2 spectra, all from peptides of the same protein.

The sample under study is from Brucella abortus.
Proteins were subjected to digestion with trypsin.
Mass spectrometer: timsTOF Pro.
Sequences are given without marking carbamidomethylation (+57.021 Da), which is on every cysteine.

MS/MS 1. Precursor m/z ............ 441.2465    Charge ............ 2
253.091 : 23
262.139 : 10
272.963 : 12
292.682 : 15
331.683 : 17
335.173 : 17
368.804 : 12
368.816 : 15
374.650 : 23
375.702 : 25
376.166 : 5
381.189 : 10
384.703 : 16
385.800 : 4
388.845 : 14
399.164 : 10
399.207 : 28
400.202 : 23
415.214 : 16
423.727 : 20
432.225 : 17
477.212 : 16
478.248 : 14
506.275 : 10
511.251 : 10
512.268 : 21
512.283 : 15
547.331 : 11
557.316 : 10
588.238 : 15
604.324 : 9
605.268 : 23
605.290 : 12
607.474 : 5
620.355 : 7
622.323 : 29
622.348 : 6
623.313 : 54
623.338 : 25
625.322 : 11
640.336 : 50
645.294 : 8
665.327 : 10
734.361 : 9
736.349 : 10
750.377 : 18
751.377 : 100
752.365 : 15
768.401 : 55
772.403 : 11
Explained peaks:
internal-HD	253.091
y2	262.139
y6-H2O²⁺	375.702
y3-H2O	381.189
y6²⁺	384.703
y4	512.283
b5	620.355
y5-H2O	622.323
y5-NH3	623.313
y5	640.336
y6-H2O	750.377
y6-NH3	751.377
y6	768.401
Candidate: IQQIHDK, probability 98%

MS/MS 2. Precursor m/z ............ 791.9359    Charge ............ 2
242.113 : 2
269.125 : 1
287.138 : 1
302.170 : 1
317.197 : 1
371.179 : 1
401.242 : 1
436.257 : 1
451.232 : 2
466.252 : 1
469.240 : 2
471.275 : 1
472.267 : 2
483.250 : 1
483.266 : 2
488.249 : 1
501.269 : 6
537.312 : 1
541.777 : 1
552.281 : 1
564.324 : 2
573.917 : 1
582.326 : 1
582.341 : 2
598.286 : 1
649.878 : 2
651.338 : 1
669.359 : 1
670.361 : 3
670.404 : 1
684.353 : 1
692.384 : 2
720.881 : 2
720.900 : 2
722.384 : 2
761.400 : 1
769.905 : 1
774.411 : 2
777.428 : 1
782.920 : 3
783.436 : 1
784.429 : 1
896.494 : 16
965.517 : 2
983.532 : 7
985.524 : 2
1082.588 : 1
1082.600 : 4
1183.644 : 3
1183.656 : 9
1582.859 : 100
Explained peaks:
b4-H2O	269.125
b4	287.138
y3	317.197
internal-SITV	401.242
y5	471.275
b6-H2O	483.250
y10-H2O²⁺	483.266
b6	501.269
b7-H2O	582.326
b15²⁺	669.359
y7	670.404
y14²⁺	692.384
y15²⁺	720.900
parent-H2O²⁺	782.920
b9	784.429
y9	896.494
y10-H2O	965.517
y10	983.532
y11	1082.600
y12	1183.644
parent	1582.859
Candidate: AAGSITVSPEKAPGAAR, probability 99%

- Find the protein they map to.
  High-affinity zinc uptake system protein ZnuA (znuA, Q576K1).

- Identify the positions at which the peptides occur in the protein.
  AAGSITVSPEKAPGAAR (246-262), IQQIHDK (263-269).

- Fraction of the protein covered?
  covered=24; length=334 residues; coverage=7%